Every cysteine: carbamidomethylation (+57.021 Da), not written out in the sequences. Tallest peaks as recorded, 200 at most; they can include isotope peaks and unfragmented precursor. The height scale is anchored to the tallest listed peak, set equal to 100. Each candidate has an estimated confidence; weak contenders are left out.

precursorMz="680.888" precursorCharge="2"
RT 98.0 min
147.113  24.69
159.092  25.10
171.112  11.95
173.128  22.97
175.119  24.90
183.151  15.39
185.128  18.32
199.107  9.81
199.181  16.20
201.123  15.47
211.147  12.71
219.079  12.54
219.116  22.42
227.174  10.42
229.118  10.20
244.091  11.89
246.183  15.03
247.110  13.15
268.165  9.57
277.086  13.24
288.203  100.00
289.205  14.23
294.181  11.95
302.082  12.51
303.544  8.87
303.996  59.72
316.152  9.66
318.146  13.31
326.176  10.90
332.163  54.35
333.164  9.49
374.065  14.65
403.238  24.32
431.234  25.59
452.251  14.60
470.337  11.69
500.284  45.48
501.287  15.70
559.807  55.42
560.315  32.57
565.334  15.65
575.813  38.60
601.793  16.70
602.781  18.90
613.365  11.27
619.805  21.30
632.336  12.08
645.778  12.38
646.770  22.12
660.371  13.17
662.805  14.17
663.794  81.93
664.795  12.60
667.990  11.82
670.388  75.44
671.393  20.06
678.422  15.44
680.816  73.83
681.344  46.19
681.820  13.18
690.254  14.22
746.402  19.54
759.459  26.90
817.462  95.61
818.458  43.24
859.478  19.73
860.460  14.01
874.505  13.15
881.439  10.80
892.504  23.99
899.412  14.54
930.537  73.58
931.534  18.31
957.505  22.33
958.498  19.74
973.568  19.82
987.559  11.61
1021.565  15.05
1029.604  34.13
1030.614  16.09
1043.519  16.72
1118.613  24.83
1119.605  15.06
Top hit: LAM[+15.9949]VLFGIPDIR
Match probability: 99%
Next best: none in contention
PTMs: oxidation on M3 | Calculated mass: 1359.7584 Da | Protein: Phenylalanine--tRNA ligase, mitochondrial (fars2, A8E4Z0) | Position in protein: 317-328 | Taxon: Danio rerio | Order taken from the database: L1-A2, P9-D10
Fragment assignments: 175.119 = y1, 288.203 = y2, 500.284 = y4, 613.365 = y5, 670.388 = y6, 817.462 = y7, 930.537 = y8, 1029.604 = y9, 185.128 = b2, 332.163 = b3, 431.234 = b4, 268.165 = b3-CH4SO, 403.238 = a4, 318.146 = internal-AM[+15.9949]V, 289.205 = y2 isotope, 333.164 = b3 isotope, 501.287 = y4 isotope, 671.393 = y6 isotope, 818.458 = y7 isotope, 931.534 = y8 isotope, 1030.614 = y9 isotope

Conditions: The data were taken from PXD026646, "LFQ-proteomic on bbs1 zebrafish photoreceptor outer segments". The sample was sourced from Danio rerio. Recorded for this sample: material: photoreceptor outer segments (retina); genotype: bbs1 knockout; time: adult, 5 months; extract: sucrose gradient enriched outer segments. Digestion of the proteins employed trypsin. MS2 spectra: HCD, acquired on Q Exactive HF.